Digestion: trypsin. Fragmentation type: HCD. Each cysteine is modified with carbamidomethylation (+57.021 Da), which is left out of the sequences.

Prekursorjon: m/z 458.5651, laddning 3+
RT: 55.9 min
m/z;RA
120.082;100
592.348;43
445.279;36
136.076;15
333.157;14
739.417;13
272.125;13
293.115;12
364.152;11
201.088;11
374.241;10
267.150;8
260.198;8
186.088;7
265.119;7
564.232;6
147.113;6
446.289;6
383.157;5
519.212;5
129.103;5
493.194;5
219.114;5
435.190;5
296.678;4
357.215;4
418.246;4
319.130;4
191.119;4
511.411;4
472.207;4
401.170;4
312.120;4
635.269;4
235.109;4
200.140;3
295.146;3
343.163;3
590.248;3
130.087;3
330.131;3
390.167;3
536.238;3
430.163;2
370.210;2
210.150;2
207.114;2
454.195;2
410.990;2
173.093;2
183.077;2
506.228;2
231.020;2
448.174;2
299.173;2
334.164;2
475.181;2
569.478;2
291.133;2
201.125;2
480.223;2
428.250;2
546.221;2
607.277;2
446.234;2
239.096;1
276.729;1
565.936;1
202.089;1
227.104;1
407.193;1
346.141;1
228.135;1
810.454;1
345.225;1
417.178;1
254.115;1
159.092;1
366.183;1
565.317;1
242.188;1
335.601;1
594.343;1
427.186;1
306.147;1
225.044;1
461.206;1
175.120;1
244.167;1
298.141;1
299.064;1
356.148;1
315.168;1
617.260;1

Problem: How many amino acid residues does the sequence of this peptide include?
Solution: 12 amino acid residues.

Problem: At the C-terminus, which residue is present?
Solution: K, that is, lysine.

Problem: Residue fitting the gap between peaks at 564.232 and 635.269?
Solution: The step is 71.037; alanine (A) has residue mass 71.037 and matches it.

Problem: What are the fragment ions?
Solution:
m/z 147.11: y1
m/z 260.20: y2
m/z 374.24: y3
m/z 445.28: y4
m/z 592.35: y5
m/z 296.68: y5^2+
m/z 739.42: y6
m/z 370.21: y6^2+
m/z 810.45: y7
m/z 293.12: b2
m/z 364.15: b3
m/z 493.19: b4
m/z 564.23: b5
m/z 635.27: b6
m/z 129.10: y1-H2O
m/z 130.09: y1-NH3
m/z 242.19: y2-H2O
m/z 357.22: y3-NH3
m/z 428.25: y4-NH3
m/z 346.14: b3-H2O
m/z 475.18: b4-H2O
m/z 546.22: b5-H2O
m/z 617.26: b6-H2O
m/z 265.12: a2
m/z 536.24: a5
m/z 607.28: a6
m/z 173.09: internal-EA-CO
m/z 183.08: internal-EA-H2O
m/z 186.09: internal-AN
m/z 191.12: internal-AF-CO
m/z 200.14: internal-NL-CO
m/z 201.09: internal-EA
m/z 219.11: internal-AF
m/z 228.14: internal-NL
m/z 254.12: internal-AEA-H2O
m/z 267.15: internal-FF-CO
m/z 272.13: internal-AEA
m/z 295.15: internal-FF
m/z 299.17: internal-ANL
m/z 312.12: internal-EAE-H2O
m/z 330.13: internal-EAE
m/z 333.16: internal-FAN
m/z 343.16: internal-AEAA
m/z 366.18: internal-AFF
m/z 401.17: internal-EAEA
m/z 480.22: internal-FFAN
m/z 120.08: Imm-F
m/z 136.08: Imm-Y

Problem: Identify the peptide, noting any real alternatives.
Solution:
1. YEAEAAFFANLK [0.99]

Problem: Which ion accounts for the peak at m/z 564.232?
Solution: For m/z 564.232, the assignment is b5: the first 5 residues (YEAEA), charge 1+.

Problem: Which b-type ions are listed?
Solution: b2, b3, b4, b5 and b6.

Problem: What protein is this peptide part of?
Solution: cGMP-dependent protein kinase 1 (PRKG1, Q13976), residues 345 to 356.

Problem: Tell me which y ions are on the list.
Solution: y1, y2, y3, y4, y5, y6 and y7.